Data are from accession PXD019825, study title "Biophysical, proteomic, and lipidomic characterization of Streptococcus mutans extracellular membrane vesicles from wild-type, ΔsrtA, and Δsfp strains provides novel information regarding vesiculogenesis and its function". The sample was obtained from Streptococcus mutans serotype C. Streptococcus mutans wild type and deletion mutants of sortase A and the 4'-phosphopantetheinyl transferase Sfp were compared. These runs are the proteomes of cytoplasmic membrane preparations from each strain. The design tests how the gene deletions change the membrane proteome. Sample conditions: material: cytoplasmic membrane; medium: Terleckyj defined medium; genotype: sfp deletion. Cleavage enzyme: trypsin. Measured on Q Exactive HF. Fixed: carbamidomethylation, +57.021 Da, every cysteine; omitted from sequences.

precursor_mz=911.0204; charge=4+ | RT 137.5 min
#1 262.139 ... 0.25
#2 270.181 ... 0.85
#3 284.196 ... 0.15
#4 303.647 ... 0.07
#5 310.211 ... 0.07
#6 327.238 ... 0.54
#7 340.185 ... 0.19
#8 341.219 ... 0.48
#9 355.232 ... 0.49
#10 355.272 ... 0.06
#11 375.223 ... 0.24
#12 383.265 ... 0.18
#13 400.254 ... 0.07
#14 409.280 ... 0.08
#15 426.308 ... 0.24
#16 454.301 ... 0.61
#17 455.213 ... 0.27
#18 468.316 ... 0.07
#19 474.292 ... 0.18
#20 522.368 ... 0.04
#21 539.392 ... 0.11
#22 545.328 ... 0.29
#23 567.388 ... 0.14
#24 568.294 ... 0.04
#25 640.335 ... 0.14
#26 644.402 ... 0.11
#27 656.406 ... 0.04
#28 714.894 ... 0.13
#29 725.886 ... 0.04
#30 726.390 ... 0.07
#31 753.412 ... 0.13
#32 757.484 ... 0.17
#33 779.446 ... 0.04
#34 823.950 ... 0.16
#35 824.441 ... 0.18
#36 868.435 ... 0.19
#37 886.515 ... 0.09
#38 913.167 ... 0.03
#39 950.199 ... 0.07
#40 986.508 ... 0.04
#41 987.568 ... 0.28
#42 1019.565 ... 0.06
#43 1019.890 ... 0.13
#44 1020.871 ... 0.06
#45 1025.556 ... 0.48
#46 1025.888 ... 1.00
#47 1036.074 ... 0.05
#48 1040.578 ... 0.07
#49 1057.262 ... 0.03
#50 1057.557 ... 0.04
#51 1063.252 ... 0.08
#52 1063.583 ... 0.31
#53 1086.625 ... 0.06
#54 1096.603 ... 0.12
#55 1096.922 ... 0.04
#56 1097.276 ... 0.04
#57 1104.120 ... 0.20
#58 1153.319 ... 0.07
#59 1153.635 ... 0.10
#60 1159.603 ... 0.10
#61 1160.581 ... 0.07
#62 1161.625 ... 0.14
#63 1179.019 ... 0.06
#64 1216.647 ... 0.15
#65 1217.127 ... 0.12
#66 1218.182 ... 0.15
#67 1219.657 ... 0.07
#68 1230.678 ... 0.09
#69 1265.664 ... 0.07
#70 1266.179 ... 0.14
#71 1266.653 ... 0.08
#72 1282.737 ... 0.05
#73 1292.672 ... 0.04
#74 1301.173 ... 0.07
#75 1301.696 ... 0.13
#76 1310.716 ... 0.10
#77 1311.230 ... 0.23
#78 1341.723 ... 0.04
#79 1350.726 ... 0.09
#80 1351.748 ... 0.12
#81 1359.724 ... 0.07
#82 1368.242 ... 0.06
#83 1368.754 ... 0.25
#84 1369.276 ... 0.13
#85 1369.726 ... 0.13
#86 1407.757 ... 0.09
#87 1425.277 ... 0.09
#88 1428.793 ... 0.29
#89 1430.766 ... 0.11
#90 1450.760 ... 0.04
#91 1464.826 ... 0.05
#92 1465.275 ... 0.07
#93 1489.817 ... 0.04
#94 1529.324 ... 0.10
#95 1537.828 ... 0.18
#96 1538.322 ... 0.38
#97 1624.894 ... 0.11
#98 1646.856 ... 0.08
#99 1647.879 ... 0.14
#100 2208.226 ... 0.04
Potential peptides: not identified